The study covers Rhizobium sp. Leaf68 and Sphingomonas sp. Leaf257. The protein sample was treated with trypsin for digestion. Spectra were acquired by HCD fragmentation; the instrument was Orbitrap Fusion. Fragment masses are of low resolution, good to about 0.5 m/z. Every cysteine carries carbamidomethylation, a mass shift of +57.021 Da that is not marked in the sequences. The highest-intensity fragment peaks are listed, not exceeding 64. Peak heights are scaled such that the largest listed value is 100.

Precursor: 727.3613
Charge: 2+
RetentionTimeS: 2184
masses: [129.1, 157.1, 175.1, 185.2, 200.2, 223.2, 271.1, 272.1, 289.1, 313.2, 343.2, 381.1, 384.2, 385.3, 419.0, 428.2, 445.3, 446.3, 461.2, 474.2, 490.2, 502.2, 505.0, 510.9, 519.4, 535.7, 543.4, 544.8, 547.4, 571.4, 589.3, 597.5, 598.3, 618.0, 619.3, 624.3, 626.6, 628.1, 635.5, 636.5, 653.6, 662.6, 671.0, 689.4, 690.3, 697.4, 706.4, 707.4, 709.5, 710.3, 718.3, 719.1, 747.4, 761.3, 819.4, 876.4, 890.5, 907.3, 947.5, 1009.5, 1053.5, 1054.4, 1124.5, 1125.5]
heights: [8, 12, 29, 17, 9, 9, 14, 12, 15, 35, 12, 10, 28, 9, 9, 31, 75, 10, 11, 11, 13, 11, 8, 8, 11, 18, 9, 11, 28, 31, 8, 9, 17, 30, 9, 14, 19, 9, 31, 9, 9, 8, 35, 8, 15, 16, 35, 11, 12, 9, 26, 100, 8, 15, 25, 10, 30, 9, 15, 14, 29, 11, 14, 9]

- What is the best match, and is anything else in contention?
  LAQAYAEFDRNR, 99%

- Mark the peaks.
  {"y3+": 445.3, "y11++": 671.0, "b3+": 313.2, "y10++": 635.5, "y3-NH3+": 428.2, "y9++": 571.4, "y7-NH3+": 890.5, "y8-NH3+": 1053.5, "y1+": 175.1, "b4+": 384.2, "b5+": 547.4, "prec-H2O++": 718.3, "y6-NH3+": 819.4, "b2+": 185.2, "y2+": 289.1, "y2-H2O+": 271.1, "y9-NH3+": 1124.5, "b9+": 1009.5, "y1-H2O+ or a2+": 157.1, "y8-NH3+ M+1": 1054.4, "a5+": 519.4, "b8-H2O+": 876.4, "y3+ M+1": 446.3, "y9-NH3+ M+1": 1125.5, "y7+": 907.3, "b4+ M+1": 385.3, "b7+": 747.4, "y5-H2O+": 689.4}

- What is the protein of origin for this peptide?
  Adenylosuccinate lyase (NS258_16905, A0A147J4U8, Sphingomonas sanguinis), residues 158 to 169; it is shared, with other genes numbering 4.

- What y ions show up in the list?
  y1, y2, y3, y7, y9, y10 and y11.

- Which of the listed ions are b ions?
  b2, b3, b4, b5, b7 and b9.

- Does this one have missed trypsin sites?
  Yes; the enzyme missed 1, after R10.